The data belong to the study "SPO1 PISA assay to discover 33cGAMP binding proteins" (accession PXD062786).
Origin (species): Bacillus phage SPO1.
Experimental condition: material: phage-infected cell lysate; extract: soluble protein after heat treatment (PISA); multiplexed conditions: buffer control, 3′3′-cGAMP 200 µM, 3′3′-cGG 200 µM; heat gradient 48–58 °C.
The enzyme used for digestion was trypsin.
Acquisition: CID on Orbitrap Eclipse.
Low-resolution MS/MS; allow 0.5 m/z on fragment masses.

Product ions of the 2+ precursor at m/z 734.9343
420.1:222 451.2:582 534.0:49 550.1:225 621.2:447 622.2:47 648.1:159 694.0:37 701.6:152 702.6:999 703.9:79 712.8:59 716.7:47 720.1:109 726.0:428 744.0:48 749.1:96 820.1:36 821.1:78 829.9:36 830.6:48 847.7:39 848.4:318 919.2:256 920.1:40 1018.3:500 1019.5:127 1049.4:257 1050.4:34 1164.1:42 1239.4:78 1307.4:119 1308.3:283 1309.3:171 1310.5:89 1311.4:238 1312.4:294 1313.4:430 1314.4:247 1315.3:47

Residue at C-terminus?
That is lysine (K).

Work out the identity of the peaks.
420.1 is b1+, 451.2 is y1+, 534.0 is b2+, 550.1 is y2+, 621.2 is y3+, 622.2 is y3+ isotope, 648.1 is b3+, 720.1 is y4+, 726.0 is parent-H2O++, 749.1 is b4+, 820.1 is a5+, 848.4 is b5+, 919.2 is b6+, 920.1 is b6+ isotope, 1018.3 is b7+, 1049.4 is y7+, 1050.4 is y7+ isotope

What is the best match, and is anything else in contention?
{"(tmtpro)-DNNTVAVK(tmtpro)": "near certain"}

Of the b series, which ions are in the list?
b1, b2, b3, b4, b5, b6 and b7.